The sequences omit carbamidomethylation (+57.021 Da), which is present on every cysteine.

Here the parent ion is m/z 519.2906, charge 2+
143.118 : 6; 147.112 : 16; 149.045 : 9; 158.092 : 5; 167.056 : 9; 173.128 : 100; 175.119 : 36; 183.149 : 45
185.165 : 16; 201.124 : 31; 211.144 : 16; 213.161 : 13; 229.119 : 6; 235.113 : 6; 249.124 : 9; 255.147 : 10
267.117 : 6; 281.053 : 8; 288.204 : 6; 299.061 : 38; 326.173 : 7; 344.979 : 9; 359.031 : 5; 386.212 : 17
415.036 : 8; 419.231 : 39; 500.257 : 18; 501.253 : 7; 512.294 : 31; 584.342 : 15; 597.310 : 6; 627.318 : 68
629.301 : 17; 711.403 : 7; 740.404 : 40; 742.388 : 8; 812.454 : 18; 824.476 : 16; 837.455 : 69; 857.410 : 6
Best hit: SIPLDSHLR (0.99)
Error: +0.1 ppm | Intensity explained: 62% | Cleavages seen: 6 of 8 | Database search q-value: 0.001 | Specificity: one end was not made by the enzyme | Stretches of unproven order: S1-I2, S6-H7
Fragment ions:
143.118 : 6 (?); 147.112 : 16 (?); 149.045 : 9 (?); 158.092 : 5 (y(1)-NH3); 167.056 : 9 (?); 173.128 : 100 (a(2)); 175.119 : 36 (y(1)); 183.149 : 45 (internal IP-CO)
185.165 : 16 (?); 201.124 : 31 (b(2)); 211.144 : 16 (internal IP); 213.161 : 13 (?); 229.119 : 6 (internal LD); 235.113 : 6 (?); 249.124 : 9 (?); 255.147 : 10 (?)
267.117 : 6 (?); 281.053 : 8 (?); 288.204 : 6 (y(2)); 299.061 : 38 (?); 326.173 : 7 (internal PLD); 344.979 : 9 (?); 359.031 : 5 (?); 386.212 : 17 (?)
415.036 : 8 (?); 419.231 : 39 (y(7)^2); 500.257 : 18 (?); 501.253 : 7 (?); 512.294 : 31 (y(4)); 584.342 : 15 (?); 597.310 : 6 (?); 627.318 : 68 (y(5))
629.301 : 17 (?); 711.403 : 7 (?); 740.404 : 40 (y(6)); 742.388 : 8 (?); 812.454 : 18 (?); 824.476 : 16 (?); 837.455 : 69 (y(7)); 857.410 : 6 (?)

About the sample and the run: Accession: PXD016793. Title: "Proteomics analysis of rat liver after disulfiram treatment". The analysed material came from Rattus norvegicus. Sample details: strain: Sprague-Dawley; material: liver; treatment: none (standard diet alone); dose: 0 mg/kg body weight; medium: standard diet; time: 12 weeks. The proteins had been digested by trypsin. Fragmentation: HCD; instrument: Q Exactive.